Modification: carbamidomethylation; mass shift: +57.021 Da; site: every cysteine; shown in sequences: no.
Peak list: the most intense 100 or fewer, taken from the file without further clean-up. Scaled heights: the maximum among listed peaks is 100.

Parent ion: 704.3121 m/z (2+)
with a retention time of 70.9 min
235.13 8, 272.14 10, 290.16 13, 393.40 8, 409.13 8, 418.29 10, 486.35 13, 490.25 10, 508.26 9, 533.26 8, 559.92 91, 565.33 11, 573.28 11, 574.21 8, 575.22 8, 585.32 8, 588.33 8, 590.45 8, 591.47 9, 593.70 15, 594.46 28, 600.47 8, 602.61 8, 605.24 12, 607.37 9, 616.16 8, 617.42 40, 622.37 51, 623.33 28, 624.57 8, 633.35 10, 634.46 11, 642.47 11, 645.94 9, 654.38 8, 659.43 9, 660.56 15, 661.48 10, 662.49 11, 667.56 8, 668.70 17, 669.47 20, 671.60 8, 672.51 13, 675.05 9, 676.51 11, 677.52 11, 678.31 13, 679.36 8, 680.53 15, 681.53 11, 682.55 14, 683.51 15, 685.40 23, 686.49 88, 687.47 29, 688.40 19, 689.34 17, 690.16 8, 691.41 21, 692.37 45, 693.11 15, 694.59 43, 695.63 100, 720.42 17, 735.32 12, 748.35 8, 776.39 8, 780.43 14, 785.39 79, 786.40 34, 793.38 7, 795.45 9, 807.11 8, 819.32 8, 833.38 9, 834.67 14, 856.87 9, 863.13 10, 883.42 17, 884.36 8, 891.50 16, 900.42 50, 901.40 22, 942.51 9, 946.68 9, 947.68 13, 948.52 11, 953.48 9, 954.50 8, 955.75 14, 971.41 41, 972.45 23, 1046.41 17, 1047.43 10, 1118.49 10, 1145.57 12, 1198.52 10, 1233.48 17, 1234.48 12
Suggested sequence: SSDFADYGFKDR, probability 0.99
Calculated mass: 1406.6103 Da
Error: -0.4 ppm
Bonds covered: 6 of 11
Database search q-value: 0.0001
Order not fixed by the main ion series: S1-F4, K10-R12
Fragment assignments: 272.14: y2-H2O or b3-H2O | 290.16: y2 or b3 | 393.40: y6^2+ | 409.13: a4 | 418.29: y3 | 486.35: y8^2+ | 490.25: b5-H2O | 508.26: b5 | 559.92: y9^2+ or b10^2+ | 565.33: y4 | 605.24: b6-H2O | 617.42: y10^2+ or b11^2+ | 622.37: y5 | 695.63: prec-H2O^2+ | 785.39: y6 | 786.40: y6 13C | 883.42: y7-NH3 | 884.36: y7-NH3 13C | 900.42: y7 | 901.40: y7 13C | 953.48: y8-H2O | 971.41: y8 | 972.45: y8 13C | 1118.49: y9 or b10 | 1233.48: b11 or y10

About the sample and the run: In terms of species, the sample is from Magallana gigas. Protein cleavage by trypsin. Peptides were fragmented with CID. MS2 resolution: low (0.5 m/z tolerance).